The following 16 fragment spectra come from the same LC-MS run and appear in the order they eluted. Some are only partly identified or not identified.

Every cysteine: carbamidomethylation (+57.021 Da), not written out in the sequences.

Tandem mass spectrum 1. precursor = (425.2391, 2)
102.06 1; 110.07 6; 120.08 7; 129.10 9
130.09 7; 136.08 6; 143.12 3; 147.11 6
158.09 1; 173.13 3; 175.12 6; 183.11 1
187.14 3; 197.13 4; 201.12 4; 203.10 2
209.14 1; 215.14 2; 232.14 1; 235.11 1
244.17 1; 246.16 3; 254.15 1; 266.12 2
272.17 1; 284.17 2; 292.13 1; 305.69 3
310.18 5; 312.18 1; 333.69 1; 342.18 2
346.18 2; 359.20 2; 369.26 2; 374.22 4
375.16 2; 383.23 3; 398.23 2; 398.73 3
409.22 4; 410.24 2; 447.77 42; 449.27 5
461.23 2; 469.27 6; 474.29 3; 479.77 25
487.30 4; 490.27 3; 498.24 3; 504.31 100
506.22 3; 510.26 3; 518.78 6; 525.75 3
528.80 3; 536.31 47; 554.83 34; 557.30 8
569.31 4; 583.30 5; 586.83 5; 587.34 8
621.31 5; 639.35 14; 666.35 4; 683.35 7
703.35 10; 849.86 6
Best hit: not identified

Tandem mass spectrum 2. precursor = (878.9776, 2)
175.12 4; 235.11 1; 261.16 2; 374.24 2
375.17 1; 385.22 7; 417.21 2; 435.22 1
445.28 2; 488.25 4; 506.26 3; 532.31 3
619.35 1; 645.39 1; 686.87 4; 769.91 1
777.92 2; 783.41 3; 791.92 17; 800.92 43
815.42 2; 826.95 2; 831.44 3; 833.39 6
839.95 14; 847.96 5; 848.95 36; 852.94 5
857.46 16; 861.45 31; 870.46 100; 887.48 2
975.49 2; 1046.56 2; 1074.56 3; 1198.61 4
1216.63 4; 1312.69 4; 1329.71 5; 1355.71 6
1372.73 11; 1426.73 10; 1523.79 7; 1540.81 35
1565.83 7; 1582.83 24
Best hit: unidentified

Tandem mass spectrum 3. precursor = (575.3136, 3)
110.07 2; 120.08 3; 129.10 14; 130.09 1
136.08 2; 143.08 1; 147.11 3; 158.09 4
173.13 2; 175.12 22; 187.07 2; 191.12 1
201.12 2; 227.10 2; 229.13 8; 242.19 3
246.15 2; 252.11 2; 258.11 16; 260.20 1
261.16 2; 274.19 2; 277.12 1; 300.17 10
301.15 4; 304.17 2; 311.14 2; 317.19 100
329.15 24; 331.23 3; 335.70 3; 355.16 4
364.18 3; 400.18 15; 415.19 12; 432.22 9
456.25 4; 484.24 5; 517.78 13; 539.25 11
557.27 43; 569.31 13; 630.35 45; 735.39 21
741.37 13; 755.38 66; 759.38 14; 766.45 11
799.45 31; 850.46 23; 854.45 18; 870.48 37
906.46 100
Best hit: unidentified

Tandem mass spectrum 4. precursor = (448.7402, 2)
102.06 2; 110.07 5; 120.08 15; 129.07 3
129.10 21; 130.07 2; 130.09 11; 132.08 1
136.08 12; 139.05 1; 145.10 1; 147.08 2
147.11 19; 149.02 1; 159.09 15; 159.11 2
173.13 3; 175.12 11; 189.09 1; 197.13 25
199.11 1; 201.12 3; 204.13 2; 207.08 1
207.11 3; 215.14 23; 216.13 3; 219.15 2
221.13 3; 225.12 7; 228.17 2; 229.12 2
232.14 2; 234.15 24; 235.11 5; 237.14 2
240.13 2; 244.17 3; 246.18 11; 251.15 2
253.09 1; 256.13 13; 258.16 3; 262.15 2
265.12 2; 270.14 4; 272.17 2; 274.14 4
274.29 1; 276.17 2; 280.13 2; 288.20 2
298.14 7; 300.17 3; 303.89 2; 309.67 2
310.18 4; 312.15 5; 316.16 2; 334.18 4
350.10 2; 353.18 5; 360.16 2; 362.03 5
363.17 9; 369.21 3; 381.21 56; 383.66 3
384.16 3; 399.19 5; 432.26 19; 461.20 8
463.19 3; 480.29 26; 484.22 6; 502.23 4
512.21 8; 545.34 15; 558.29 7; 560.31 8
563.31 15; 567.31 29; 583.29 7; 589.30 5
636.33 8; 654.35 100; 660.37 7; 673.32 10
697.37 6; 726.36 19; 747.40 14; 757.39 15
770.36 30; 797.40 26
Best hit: ELSSVFSK 99%
Modified residues: none
Calculated mass: 895.4651 Da
Error: +0.8 ppm
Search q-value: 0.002
Ions assigned: 654.35 -> y(6); 381.21 -> y(3); 567.31 -> y(5); 480.29 -> y(4); 234.15 -> y(2); 215.14 -> a(2); 129.10 -> y(1)-H2O; 147.11 -> y(1); 120.08 -> F immonium; 256.13 -> internal SSV-H2O; 130.09 -> y(1)-NH3; 636.33 -> y(6)-H2O; 225.12 -> b(2)-H2O; 235.11 -> internal FS; 399.19 -> b(4)-H2O; 312.15 -> b(3)-H2O; 274.14 -> internal SSV; 334.18 -> internal SVF; 173.13 -> internal LS-CO; 216.13 -> y(2)-H2O; 201.12 -> internal LS; 207.11 -> internal FS-CO; 102.06 -> a(1)

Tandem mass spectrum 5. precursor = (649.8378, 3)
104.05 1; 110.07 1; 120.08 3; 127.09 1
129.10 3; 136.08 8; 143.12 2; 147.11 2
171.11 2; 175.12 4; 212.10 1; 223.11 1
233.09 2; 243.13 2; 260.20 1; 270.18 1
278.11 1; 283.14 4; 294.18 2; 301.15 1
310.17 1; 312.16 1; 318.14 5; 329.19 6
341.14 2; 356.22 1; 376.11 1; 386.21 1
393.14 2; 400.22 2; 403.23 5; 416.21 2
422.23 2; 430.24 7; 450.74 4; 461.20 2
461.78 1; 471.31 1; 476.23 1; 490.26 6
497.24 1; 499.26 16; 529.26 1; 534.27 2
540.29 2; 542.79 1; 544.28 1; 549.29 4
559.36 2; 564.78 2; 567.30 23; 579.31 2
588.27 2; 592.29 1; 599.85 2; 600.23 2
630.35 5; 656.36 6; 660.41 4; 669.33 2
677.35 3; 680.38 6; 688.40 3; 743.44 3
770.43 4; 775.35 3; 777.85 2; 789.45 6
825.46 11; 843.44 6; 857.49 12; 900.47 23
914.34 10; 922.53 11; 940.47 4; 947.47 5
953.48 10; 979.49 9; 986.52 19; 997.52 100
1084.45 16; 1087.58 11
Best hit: no confident match

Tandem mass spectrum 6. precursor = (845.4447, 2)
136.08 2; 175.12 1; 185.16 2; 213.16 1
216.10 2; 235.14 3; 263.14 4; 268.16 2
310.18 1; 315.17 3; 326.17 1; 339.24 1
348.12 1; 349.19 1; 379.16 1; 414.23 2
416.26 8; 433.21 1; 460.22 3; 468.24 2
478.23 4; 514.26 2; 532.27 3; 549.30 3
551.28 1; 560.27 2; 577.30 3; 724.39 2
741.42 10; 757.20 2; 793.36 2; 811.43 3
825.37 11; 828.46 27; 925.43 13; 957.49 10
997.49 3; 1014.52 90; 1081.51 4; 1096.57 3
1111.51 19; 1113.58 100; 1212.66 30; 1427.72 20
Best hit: unidentified

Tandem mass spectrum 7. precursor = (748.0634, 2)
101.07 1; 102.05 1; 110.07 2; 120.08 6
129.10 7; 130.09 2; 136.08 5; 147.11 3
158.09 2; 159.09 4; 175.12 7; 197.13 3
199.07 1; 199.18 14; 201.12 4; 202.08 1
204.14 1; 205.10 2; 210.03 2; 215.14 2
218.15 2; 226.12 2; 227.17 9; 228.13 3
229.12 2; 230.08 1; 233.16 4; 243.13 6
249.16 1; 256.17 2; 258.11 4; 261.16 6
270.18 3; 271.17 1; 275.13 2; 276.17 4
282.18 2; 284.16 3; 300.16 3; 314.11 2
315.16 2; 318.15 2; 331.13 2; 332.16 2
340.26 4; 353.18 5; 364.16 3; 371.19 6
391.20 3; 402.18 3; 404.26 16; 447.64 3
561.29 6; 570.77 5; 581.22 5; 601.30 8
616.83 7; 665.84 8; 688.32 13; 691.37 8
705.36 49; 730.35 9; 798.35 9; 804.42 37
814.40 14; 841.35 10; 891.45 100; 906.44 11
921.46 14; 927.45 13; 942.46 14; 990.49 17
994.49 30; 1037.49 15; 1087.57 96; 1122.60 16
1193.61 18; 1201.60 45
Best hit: no reliable match

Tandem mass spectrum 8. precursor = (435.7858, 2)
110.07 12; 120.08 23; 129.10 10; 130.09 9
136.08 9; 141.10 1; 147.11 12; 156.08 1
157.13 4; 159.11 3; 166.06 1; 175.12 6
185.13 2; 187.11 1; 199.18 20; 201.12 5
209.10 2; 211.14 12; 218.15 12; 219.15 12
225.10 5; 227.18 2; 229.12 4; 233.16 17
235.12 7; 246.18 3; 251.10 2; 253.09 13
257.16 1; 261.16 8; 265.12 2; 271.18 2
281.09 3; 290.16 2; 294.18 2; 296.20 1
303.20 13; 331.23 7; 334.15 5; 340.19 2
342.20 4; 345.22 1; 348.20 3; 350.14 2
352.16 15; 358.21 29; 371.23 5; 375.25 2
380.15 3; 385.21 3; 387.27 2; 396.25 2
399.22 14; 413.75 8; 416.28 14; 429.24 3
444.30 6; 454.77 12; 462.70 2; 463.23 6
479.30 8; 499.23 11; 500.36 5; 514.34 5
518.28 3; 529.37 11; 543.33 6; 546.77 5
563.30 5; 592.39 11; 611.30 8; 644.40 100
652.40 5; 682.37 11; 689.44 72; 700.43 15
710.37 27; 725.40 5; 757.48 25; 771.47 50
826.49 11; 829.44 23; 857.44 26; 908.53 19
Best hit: no peptide assigned

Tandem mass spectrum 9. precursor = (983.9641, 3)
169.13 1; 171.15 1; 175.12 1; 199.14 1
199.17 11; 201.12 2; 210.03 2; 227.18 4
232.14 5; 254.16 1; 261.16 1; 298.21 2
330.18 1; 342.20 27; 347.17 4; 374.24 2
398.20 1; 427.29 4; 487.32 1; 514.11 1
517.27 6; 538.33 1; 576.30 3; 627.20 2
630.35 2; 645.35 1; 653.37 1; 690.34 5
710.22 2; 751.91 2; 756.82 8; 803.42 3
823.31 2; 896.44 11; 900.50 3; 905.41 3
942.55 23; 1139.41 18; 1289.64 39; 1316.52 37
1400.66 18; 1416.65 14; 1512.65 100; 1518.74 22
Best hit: unidentified

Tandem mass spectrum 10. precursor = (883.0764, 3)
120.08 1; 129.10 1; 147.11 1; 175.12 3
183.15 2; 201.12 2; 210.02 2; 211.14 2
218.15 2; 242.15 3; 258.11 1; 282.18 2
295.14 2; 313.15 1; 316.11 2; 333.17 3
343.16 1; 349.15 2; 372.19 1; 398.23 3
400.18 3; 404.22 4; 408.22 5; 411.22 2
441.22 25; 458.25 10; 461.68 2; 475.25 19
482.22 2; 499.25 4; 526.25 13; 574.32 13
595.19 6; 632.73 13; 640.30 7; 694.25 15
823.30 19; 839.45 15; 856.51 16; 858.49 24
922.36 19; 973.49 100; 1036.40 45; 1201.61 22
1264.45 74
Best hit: none found

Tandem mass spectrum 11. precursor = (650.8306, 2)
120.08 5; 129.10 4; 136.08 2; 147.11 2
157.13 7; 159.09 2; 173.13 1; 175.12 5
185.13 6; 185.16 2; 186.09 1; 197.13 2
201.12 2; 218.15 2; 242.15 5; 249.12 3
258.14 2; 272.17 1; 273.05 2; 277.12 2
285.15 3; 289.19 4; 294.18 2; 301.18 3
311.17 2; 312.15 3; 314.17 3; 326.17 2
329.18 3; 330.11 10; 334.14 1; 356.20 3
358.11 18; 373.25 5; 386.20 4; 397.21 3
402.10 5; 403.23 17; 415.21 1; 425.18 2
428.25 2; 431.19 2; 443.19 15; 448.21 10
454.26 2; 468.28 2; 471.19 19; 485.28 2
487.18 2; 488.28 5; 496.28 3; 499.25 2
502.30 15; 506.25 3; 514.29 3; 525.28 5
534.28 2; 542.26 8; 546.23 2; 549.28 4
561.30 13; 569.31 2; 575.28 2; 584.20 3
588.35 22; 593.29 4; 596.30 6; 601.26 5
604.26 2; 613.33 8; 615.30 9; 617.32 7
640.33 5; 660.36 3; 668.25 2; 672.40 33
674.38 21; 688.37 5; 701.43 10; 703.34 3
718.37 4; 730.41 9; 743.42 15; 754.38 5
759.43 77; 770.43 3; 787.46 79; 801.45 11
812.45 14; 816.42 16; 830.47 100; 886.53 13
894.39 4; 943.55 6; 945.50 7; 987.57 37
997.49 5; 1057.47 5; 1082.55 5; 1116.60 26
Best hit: unidentified

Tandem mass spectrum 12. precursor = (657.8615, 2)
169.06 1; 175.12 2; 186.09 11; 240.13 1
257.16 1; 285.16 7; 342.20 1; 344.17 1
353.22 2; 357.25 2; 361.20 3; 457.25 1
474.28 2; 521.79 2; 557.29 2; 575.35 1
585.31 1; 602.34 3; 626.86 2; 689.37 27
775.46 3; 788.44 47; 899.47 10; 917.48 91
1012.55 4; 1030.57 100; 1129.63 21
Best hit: RQIERDTGALR 45%
Ions assigned: 1030.57 -> y(9); 917.48 -> y(8); 788.44 -> y(7); 899.47 -> b(7); 1012.55 -> y(9)-H2O; 175.12 -> y(1); 342.20 -> b(5)^2

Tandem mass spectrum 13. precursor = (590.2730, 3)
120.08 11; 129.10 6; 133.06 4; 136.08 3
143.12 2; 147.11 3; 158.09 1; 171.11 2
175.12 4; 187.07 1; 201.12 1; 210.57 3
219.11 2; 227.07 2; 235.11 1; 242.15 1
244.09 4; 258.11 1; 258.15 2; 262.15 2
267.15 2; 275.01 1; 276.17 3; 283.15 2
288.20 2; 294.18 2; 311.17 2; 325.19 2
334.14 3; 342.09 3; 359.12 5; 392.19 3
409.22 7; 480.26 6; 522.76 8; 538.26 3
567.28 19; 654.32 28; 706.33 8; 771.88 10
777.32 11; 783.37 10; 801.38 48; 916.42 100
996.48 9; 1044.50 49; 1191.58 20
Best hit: no peptide assigned

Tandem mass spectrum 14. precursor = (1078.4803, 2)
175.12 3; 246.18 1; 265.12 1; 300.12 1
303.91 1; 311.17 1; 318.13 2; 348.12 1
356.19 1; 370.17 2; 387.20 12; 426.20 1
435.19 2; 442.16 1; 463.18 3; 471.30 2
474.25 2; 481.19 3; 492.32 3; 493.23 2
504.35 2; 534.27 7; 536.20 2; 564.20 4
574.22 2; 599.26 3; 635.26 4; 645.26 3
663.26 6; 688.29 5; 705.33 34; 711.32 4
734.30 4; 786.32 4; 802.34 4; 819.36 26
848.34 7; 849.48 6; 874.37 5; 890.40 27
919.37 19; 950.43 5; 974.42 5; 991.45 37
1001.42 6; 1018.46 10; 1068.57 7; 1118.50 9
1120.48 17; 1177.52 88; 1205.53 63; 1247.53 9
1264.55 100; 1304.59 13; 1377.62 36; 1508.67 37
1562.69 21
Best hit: unassigned

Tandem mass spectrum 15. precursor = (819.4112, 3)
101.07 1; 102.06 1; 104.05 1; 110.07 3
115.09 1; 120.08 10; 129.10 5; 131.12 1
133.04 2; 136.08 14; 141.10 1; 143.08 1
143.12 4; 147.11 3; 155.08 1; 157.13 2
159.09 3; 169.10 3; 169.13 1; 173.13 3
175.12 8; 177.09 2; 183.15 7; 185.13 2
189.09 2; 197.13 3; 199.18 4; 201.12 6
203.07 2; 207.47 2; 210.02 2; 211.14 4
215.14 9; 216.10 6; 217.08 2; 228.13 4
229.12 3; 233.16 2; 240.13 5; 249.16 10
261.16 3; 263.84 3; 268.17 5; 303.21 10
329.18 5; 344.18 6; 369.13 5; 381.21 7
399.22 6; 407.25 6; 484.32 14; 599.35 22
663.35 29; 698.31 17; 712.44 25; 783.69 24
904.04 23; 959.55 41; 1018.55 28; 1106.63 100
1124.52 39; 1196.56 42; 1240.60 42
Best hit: unassigned

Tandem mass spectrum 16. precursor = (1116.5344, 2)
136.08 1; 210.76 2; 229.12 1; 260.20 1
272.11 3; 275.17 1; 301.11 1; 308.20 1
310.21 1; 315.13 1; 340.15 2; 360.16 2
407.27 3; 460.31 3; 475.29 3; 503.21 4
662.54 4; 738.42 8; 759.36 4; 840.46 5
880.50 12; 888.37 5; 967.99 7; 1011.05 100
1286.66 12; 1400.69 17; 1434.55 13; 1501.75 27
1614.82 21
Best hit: no confident match

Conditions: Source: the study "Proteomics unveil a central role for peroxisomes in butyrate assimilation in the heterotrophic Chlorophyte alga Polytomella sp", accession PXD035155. The sample comes from Polytomella sp. SAG 198.80. Sample conditions: strain: SAG 198.80; material: cells; medium: HBP medium with butyrate (1 gC/L); time: exponential growth phase. enzyme=trypsin. The mass spectrometer used for acquisition was Q Exactive HF.